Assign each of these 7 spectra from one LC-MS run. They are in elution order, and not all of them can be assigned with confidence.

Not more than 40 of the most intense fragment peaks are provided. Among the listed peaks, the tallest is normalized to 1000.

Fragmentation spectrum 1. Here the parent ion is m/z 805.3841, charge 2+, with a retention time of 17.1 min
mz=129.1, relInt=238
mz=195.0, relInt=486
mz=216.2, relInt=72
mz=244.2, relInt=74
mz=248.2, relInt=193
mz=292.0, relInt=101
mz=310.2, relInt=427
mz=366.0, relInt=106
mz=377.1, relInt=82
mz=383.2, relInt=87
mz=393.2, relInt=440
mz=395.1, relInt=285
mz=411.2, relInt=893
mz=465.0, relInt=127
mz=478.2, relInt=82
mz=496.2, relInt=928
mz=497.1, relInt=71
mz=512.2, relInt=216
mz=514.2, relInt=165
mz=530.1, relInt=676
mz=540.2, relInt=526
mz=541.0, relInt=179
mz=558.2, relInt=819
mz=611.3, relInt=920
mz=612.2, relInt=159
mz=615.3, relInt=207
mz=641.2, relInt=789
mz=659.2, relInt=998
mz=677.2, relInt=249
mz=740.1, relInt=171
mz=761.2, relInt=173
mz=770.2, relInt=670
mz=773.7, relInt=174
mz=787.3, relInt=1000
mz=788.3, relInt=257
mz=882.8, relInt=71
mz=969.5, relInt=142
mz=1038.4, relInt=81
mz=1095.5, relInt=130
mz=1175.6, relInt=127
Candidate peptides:
  KYTCNGCGIRFGYK: 0.40
Fragment ions:
mz=129.1, relInt=238, id=y1-H2O
mz=195.0, relInt=486, id=?
mz=216.2, relInt=72, id=?
mz=244.2, relInt=74, id=?
mz=248.2, relInt=193, id=?
mz=292.0, relInt=101, id=b2
mz=310.2, relInt=427, id=y2
mz=366.0, relInt=106, id=?
mz=377.1, relInt=82, id=?
mz=383.2, relInt=87, id=?
mz=393.2, relInt=440, id=b3
mz=395.1, relInt=285, id=?
mz=411.2, relInt=893, id=?
mz=465.0, relInt=127, id=?
mz=478.2, relInt=82, id=b4-H2O
mz=496.2, relInt=928, id=b4
mz=497.1, relInt=71, id=?
mz=512.2, relInt=216, id=?
mz=514.2, relInt=165, id=y4
mz=530.1, relInt=676, id=?
mz=540.2, relInt=526, id=?
mz=541.0, relInt=179, id=?
mz=558.2, relInt=819, id=y10++
mz=611.3, relInt=920, id=?
mz=612.2, relInt=159, id=?
mz=615.3, relInt=207, id=?
mz=641.2, relInt=789, id=?
mz=659.2, relInt=998, id=?
mz=677.2, relInt=249, id=?
mz=740.1, relInt=171, id=?
mz=761.2, relInt=173, id=?
mz=770.2, relInt=670, id=b7
mz=773.7, relInt=174, id=?
mz=787.3, relInt=1000, id=?
mz=788.3, relInt=257, id=?
mz=882.8, relInt=71, id=?
mz=969.5, relInt=142, id=?
mz=1038.4, relInt=81, id=?
mz=1095.5, relInt=130, id=?
mz=1175.6, relInt=127, id=?

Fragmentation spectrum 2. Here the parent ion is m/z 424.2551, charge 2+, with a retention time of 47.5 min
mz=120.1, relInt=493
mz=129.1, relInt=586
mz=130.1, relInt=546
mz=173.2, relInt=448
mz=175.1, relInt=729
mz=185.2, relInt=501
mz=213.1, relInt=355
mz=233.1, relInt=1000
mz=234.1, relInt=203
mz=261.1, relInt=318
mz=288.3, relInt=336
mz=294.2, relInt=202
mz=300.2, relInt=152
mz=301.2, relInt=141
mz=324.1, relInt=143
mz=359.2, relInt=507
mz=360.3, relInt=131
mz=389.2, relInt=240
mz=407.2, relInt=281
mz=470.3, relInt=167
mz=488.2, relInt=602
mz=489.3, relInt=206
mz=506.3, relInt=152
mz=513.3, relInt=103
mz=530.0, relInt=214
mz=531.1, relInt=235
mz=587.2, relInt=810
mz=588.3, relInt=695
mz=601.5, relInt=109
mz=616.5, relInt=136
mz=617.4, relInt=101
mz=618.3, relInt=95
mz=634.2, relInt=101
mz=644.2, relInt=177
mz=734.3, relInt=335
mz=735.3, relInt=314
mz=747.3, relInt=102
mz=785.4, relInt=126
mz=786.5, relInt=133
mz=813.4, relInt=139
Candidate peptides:
  LFVEALR: 0.98
Theoretical neutral mass: 846.4963 Da
Residues whose order the peaks leave open: none
Fragment ions:
mz=120.1, relInt=493, id=imm. F
mz=129.1, relInt=586, id=?
mz=130.1, relInt=546, id=?
mz=173.2, relInt=448, id=?
mz=175.1, relInt=729, id=y1
mz=185.2, relInt=501, id=?
mz=213.1, relInt=355, id=?
mz=233.1, relInt=1000, id=a2
mz=234.1, relInt=203, id=?
mz=261.1, relInt=318, id=b2
mz=288.3, relInt=336, id=y2
mz=294.2, relInt=202, id=y5++
mz=300.2, relInt=152, id=?
mz=301.2, relInt=141, id=?
mz=324.1, relInt=143, id=?
mz=359.2, relInt=507, id=y3
mz=360.3, relInt=131, id=?
mz=389.2, relInt=240, id=?
mz=407.2, relInt=281, id=?
mz=470.3, relInt=167, id=y4-H2O
mz=488.2, relInt=602, id=y4
mz=489.3, relInt=206, id=?
mz=506.3, relInt=152, id=?
mz=513.3, relInt=103, id=?
mz=530.0, relInt=214, id=?
mz=531.1, relInt=235, id=?
mz=587.2, relInt=810, id=y5
mz=588.3, relInt=695, id=?
mz=601.5, relInt=109, id=?
mz=616.5, relInt=136, id=?
mz=617.4, relInt=101, id=?
mz=618.3, relInt=95, id=?
mz=634.2, relInt=101, id=?
mz=644.2, relInt=177, id=?
mz=734.3, relInt=335, id=y6
mz=735.3, relInt=314, id=?
mz=747.3, relInt=102, id=?
mz=785.4, relInt=126, id=?
mz=786.5, relInt=133, id=?
mz=813.4, relInt=139, id=?

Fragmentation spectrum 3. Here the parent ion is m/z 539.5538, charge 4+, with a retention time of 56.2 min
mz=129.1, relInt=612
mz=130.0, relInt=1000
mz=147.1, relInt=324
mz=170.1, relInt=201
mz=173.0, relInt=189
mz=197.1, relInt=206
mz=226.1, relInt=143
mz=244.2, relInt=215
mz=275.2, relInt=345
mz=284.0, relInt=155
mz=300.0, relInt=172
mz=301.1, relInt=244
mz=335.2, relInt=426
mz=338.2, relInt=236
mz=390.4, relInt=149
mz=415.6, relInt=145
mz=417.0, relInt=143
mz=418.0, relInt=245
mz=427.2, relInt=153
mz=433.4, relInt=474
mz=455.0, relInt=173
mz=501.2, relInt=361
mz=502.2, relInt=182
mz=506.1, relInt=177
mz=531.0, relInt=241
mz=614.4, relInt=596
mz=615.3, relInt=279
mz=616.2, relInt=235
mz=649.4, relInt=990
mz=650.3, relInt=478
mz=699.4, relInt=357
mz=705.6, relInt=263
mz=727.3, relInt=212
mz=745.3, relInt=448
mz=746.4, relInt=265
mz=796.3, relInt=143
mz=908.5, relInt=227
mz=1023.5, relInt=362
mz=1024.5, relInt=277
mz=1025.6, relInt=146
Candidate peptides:
  SIHYLMLPIAREDLIDKK: 0.99
Theoretical neutral mass: 2154.1871 Da
Residues whose order the peaks leave open: S1-H3, P8-I15
Fragment ions:
mz=129.1, relInt=612, id=y1-H2O
mz=130.0, relInt=1000, id=?
mz=147.1, relInt=324, id=y1
mz=170.1, relInt=201, id=?
mz=173.0, relInt=189, id=a2
mz=197.1, relInt=206, id=?
mz=226.1, relInt=143, id=?
mz=244.2, relInt=215, id=?
mz=275.2, relInt=345, id=y2
mz=284.0, relInt=155, id=?
mz=300.0, relInt=172, id=?
mz=301.1, relInt=244, id=?
mz=335.2, relInt=426, id=?
mz=338.2, relInt=236, id=b3
mz=390.4, relInt=149, id=y3
mz=415.6, relInt=145, id=?
mz=417.0, relInt=143, id=?
mz=418.0, relInt=245, id=?
mz=427.2, relInt=153, id=?
mz=433.4, relInt=474, id=y11+++
mz=455.0, relInt=173, id=?
mz=501.2, relInt=361, id=b4
mz=502.2, relInt=182, id=?
mz=506.1, relInt=177, id=?
mz=531.0, relInt=241, id=?
mz=614.4, relInt=596, id=b5
mz=615.3, relInt=279, id=b5 M+1
mz=616.2, relInt=235, id=?
mz=649.4, relInt=990, id=y11++
mz=650.3, relInt=478, id=?
mz=699.4, relInt=357, id=?
mz=705.6, relInt=263, id=?
mz=727.3, relInt=212, id=b6-H2O
mz=745.3, relInt=448, id=b6
mz=746.4, relInt=265, id=b6 M+1
mz=796.3, relInt=143, id=?
mz=908.5, relInt=227, id=?
mz=1023.5, relInt=362, id=?
mz=1024.5, relInt=277, id=?
mz=1025.6, relInt=146, id=?

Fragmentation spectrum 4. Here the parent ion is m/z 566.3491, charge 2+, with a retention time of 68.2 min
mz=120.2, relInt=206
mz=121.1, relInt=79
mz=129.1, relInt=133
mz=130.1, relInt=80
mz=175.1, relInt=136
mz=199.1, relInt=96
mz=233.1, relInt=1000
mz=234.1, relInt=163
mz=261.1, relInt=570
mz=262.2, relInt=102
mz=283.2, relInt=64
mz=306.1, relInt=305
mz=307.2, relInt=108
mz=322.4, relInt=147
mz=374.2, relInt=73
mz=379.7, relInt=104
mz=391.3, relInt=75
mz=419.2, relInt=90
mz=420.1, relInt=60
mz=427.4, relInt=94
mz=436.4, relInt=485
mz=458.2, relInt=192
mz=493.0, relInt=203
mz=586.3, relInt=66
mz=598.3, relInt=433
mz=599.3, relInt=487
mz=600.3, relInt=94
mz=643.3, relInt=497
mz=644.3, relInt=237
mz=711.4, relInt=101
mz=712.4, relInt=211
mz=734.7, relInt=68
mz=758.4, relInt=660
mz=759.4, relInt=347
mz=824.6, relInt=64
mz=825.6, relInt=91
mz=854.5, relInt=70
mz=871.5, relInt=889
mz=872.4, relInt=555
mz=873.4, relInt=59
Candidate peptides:
  LFLTHFLLK: 0.60
Fragment ions:
mz=120.2, relInt=206, id=imm. F
mz=121.1, relInt=79, id=?
mz=129.1, relInt=133, id=y1-H2O
mz=130.1, relInt=80, id=?
mz=175.1, relInt=136, id=?
mz=199.1, relInt=96, id=?
mz=233.1, relInt=1000, id=a2
mz=234.1, relInt=163, id=?
mz=261.1, relInt=570, id=b2
mz=262.2, relInt=102, id=?
mz=283.2, relInt=64, id=?
mz=306.1, relInt=305, id=?
mz=307.2, relInt=108, id=?
mz=322.4, relInt=147, id=?
mz=374.2, relInt=73, id=b3
mz=379.7, relInt=104, id=y6++
mz=391.3, relInt=75, id=?
mz=419.2, relInt=90, id=?
mz=420.1, relInt=60, id=?
mz=427.4, relInt=94, id=y7-H2O++
mz=436.4, relInt=485, id=y7++
mz=458.2, relInt=192, id=?
mz=493.0, relInt=203, id=?
mz=586.3, relInt=66, id=?
mz=598.3, relInt=433, id=?
mz=599.3, relInt=487, id=?
mz=600.3, relInt=94, id=?
mz=643.3, relInt=497, id=?
mz=644.3, relInt=237, id=?
mz=711.4, relInt=101, id=?
mz=712.4, relInt=211, id=?
mz=734.7, relInt=68, id=?
mz=758.4, relInt=660, id=y6
mz=759.4, relInt=347, id=?
mz=824.6, relInt=64, id=?
mz=825.6, relInt=91, id=?
mz=854.5, relInt=70, id=?
mz=871.5, relInt=889, id=y7
mz=872.4, relInt=555, id=?
mz=873.4, relInt=59, id=?

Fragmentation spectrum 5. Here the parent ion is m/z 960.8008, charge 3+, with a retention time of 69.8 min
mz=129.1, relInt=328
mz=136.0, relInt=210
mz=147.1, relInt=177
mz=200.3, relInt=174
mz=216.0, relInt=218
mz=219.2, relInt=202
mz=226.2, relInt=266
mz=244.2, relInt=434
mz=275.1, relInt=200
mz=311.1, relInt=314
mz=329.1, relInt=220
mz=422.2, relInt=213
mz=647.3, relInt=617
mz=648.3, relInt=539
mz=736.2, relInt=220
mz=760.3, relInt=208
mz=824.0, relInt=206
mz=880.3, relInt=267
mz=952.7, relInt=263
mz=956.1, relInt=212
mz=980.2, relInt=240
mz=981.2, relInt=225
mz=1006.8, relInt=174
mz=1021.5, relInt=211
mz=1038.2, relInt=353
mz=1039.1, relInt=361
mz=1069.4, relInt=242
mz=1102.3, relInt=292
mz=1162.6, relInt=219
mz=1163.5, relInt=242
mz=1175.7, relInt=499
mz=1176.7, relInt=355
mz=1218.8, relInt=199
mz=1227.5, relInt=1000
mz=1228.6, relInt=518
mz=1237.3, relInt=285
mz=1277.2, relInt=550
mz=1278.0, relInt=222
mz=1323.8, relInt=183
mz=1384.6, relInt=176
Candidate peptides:
  LSQVCFEDEANSSPQDRLTLPQFQK: 0.99
Theoretical neutral mass: 2879.3760 Da
Taxon: Xenopus laevis
Residues whose order the peaks leave open: S2-Q3, E7-D8, E9-A10, N11-S13, P14-T19, P21-Q22
Fragment ions:
mz=129.1, relInt=328, id=y1-H2O
mz=136.0, relInt=210, id=?
mz=147.1, relInt=177, id=y1
mz=200.3, relInt=174, id=?
mz=216.0, relInt=218, id=?
mz=219.2, relInt=202, id=?
mz=226.2, relInt=266, id=?
mz=244.2, relInt=434, id=?
mz=275.1, relInt=200, id=y2
mz=311.1, relInt=314, id=b3-H2O
mz=329.1, relInt=220, id=b3
mz=422.2, relInt=213, id=y3
mz=647.3, relInt=617, id=y5
mz=648.3, relInt=539, id=?
mz=736.2, relInt=220, id=y12++
mz=760.3, relInt=208, id=y6
mz=824.0, relInt=206, id=?
mz=880.3, relInt=267, id=y15++
mz=952.7, relInt=263, id=?
mz=956.1, relInt=212, id=?
mz=980.2, relInt=240, id=y17++
mz=981.2, relInt=225, id=?
mz=1006.8, relInt=174, id=?
mz=1021.5, relInt=211, id=?
mz=1038.2, relInt=353, id=?
mz=1039.1, relInt=361, id=?
mz=1069.4, relInt=242, id=?
mz=1102.3, relInt=292, id=y19++
mz=1162.6, relInt=219, id=?
mz=1163.5, relInt=242, id=?
mz=1175.7, relInt=499, id=y20++
mz=1176.7, relInt=355, id=?
mz=1218.8, relInt=199, id=?
mz=1227.5, relInt=1000, id=y21++
mz=1228.6, relInt=518, id=?
mz=1237.3, relInt=285, id=?
mz=1277.2, relInt=550, id=?
mz=1278.0, relInt=222, id=?
mz=1323.8, relInt=183, id=?
mz=1384.6, relInt=176, id=y24++

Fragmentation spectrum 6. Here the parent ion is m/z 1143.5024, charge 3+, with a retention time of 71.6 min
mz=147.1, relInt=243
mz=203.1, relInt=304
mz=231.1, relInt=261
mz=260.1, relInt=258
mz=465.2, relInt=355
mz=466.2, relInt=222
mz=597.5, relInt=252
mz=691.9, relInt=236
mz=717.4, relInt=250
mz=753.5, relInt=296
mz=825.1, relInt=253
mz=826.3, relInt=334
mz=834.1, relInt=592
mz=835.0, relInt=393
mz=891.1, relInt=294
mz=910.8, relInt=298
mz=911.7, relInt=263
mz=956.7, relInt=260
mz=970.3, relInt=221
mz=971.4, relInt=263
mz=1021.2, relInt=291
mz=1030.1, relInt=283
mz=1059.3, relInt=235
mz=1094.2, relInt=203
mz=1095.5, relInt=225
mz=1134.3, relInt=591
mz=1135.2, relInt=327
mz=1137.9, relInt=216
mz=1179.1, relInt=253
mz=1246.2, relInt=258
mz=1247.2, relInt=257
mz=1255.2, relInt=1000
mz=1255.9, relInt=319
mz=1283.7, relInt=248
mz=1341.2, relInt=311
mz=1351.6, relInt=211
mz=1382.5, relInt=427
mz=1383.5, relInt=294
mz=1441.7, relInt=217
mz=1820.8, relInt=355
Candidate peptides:
  MVSNSTENGPPTVWTGTWTPHMNSVHMNQMG: 0.60
Fragment ions:
mz=147.1, relInt=243, id=?
mz=203.1, relInt=304, id=a2
mz=231.1, relInt=261, id=b2
mz=260.1, relInt=258, id=b5++
mz=465.2, relInt=355, id=?
mz=466.2, relInt=222, id=?
mz=597.5, relInt=252, id=?
mz=691.9, relInt=236, id=y12++
mz=717.4, relInt=250, id=y6
mz=753.5, relInt=296, id=?
mz=825.1, relInt=253, id=?
mz=826.3, relInt=334, id=?
mz=834.1, relInt=592, id=?
mz=835.0, relInt=393, id=?
mz=891.1, relInt=294, id=?
mz=910.8, relInt=298, id=?
mz=911.7, relInt=263, id=?
mz=956.7, relInt=260, id=?
mz=970.3, relInt=221, id=?
mz=971.4, relInt=263, id=?
mz=1021.2, relInt=291, id=?
mz=1030.1, relInt=283, id=?
mz=1059.3, relInt=235, id=?
mz=1094.2, relInt=203, id=?
mz=1095.5, relInt=225, id=?
mz=1134.3, relInt=591, id=?
mz=1135.2, relInt=327, id=?
mz=1137.9, relInt=216, id=p-H2O+++
mz=1179.1, relInt=253, id=?
mz=1246.2, relInt=258, id=y22-H2O++
mz=1247.2, relInt=257, id=?
mz=1255.2, relInt=1000, id=y22++
mz=1255.9, relInt=319, id=?
mz=1283.7, relInt=248, id=y23++
mz=1341.2, relInt=311, id=?
mz=1351.6, relInt=211, id=?
mz=1382.5, relInt=427, id=y12
mz=1383.5, relInt=294, id=y12 M+1
mz=1441.7, relInt=217, id=?
mz=1820.8, relInt=355, id=?

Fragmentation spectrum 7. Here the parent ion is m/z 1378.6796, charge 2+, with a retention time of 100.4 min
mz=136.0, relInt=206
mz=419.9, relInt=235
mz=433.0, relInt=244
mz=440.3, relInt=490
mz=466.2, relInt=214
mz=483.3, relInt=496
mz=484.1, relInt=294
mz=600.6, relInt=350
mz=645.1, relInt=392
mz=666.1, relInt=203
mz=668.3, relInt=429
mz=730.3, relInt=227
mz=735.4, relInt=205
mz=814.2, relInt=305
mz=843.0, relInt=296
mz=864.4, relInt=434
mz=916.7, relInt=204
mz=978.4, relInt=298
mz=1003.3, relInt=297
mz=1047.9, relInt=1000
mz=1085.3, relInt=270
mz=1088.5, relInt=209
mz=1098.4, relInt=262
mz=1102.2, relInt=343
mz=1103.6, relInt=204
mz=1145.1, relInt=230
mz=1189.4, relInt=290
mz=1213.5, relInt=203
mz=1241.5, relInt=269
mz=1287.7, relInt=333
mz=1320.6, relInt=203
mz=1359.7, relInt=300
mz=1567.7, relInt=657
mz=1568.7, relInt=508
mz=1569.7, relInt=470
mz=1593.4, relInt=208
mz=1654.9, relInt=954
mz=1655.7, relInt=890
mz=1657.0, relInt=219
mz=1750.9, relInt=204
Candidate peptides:
  VLYGETPWGVSPICFENPVNAPNPR: 0.90
Theoretical neutral mass: 2755.3428 Da
Taxon: Xenopus laevis
Residues whose order the peaks leave open: V1-G4, P7-G9, P12-E16, P18-V19, N20-A21, P22-R25
Fragment ions:
mz=136.0, relInt=206, id=imm. Y
mz=419.9, relInt=235, id=?
mz=433.0, relInt=244, id=b4
mz=440.3, relInt=490, id=?
mz=466.2, relInt=214, id=y4-NH3
mz=483.3, relInt=496, id=y4
mz=484.1, relInt=294, id=?
mz=600.6, relInt=350, id=?
mz=645.1, relInt=392, id=b6-H2O
mz=666.1, relInt=203, id=?
mz=668.3, relInt=429, id=y6
mz=730.3, relInt=227, id=?
mz=735.4, relInt=205, id=?
mz=814.2, relInt=305, id=?
mz=843.0, relInt=296, id=?
mz=864.4, relInt=434, id=y8
mz=916.7, relInt=204, id=?
mz=978.4, relInt=298, id=y9
mz=1003.3, relInt=297, id=b9
mz=1047.9, relInt=1000, id=y19++
mz=1085.3, relInt=270, id=?
mz=1088.5, relInt=209, id=?
mz=1098.4, relInt=262, id=y20++
mz=1102.2, relInt=343, id=b10
mz=1103.6, relInt=204, id=?
mz=1145.1, relInt=230, id=?
mz=1189.4, relInt=290, id=b11
mz=1213.5, relInt=203, id=?
mz=1241.5, relInt=269, id=?
mz=1287.7, relInt=333, id=?
mz=1320.6, relInt=203, id=?
mz=1359.7, relInt=300, id=?
mz=1567.7, relInt=657, id=y14
mz=1568.7, relInt=508, id=y14 M+1
mz=1569.7, relInt=470, id=?
mz=1593.4, relInt=208, id=?
mz=1654.9, relInt=954, id=y15
mz=1655.7, relInt=890, id=y15 M+1
mz=1657.0, relInt=219, id=?
mz=1750.9, relInt=204, id=a16

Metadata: Source organism: Xenopus laevis. The study asks why the histone variant H3.3, and in particular its serine 31, is required for Xenopus gastrulation. Biotinylated H3.3 N-terminal tail peptides (wild type, S31A, phospho-mimic S31D) were used as baits in pull-downs from interphase or mitotic Xenopus egg extracts to identify proteins attracted or repelled by the S31 change. The digest was prepared with trypsin. These are HCD spectra acquired on Orbitrap Fusion. Fragment masses are of low resolution, good to about 0.5 m/z.